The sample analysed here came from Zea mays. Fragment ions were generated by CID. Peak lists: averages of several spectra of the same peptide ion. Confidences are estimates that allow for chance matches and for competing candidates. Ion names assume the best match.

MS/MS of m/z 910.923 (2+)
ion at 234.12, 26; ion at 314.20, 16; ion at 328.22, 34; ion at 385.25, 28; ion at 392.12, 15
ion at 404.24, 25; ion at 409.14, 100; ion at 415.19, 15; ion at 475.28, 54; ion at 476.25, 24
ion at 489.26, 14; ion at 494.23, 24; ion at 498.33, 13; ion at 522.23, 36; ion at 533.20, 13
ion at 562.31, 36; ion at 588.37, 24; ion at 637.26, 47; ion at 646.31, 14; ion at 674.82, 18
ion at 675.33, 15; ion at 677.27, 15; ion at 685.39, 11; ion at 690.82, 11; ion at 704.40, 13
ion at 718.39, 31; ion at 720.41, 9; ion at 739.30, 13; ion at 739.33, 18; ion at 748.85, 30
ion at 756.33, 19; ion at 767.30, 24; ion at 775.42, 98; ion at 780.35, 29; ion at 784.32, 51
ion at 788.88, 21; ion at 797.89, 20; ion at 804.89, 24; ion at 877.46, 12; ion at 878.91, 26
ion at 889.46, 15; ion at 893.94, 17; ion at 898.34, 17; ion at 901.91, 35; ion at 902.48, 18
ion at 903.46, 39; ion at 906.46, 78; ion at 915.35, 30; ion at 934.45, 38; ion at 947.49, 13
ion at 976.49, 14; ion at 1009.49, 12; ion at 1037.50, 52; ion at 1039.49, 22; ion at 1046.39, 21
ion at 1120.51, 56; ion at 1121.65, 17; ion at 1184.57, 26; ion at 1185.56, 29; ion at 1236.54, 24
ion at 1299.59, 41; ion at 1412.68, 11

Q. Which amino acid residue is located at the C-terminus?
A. Residue: lysine (K).

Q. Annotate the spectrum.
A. y4 (404.24), y5 +A (475.28), y6 +S (562.31), y8 +GV (718.39), y9 +G (775.42), y10 +M (906.46), y11 +M (1037.50), y12 +F (1184.57), y13 +D (1299.59), y14 +I (1412.68), y15^2+ +M[Oxidation] (780.35), b3 +NFM[Oxidation] (409.14), b4 +I (522.23), b5 +D (637.26), b6 +F (784.32), b7 +M (915.35), b8 +M (1046.39), b3-NH3 (392.12), b6-NH3 (767.30), b7-NH3 (898.34), a2 (234.12), a4 (494.23), a6 (756.33), precursor-CH4SO^2+ (878.91), precursor-H2O^2+ (901.91), y12 iso1 (1185.56)

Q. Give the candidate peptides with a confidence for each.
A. NFM[Oxidation]IDFMMGGVSAAVSK
Certainty: 99%
Alternative assignments: nothing close

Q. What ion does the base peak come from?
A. m/z 409.14, ion b3, the first 3 residues (NFM), charge 1+.

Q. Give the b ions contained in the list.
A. b3, b4, b5, b6, b7 and b8.